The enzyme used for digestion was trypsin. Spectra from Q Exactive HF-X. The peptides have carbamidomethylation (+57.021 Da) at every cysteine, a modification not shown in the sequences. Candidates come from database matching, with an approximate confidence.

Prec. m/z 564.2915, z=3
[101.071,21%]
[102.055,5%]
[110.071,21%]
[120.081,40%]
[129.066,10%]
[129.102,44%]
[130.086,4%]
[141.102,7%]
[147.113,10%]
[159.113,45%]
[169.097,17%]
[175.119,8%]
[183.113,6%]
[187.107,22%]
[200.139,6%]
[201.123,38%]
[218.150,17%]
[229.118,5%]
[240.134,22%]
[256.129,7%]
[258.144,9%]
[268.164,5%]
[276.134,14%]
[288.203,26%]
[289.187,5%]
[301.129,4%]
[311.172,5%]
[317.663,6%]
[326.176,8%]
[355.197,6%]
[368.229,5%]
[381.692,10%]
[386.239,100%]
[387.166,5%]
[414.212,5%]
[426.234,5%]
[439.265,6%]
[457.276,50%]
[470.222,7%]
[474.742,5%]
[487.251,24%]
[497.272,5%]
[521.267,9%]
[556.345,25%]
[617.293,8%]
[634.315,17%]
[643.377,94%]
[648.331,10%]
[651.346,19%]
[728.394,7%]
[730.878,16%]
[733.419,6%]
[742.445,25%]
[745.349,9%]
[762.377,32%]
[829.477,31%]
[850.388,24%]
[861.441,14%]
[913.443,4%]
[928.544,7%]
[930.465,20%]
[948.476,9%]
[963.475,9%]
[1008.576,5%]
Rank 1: KWIYHLSDGSTDLR
Probability correct: 90%
Could also be: none in contention
Mods: none; Chemical formula: C76H115N21O23; Precursor error: +3.1 ppm; Share of listed intensity explained: 13%
Fragment assignments: 110.071 is imm. H; 175.119 is y(1); 288.203 is y(2); 487.251 is y(4)-NH3; 648.331 is y(6); 728.394 is b(5); 745.349 is y(7)-H2O; 850.388 is y(8); 963.475 is y(9)
Looks chimeric with: KTEQFQVSVSVAPAAK, charge 3, m/z 563.98; its peaks: 147.113 is y(1); 218.150 is y(2); 289.187 is y(3); 386.239 is y(4); 457.276 is y(5); 556.345 is y(6); 634.315 is b(5); 643.377 is y(7); 742.445 is y(8); 762.377 is b(6); 829.477 is y(9); 861.441 is b(7); 928.544 is y(10); 948.476 is b(8)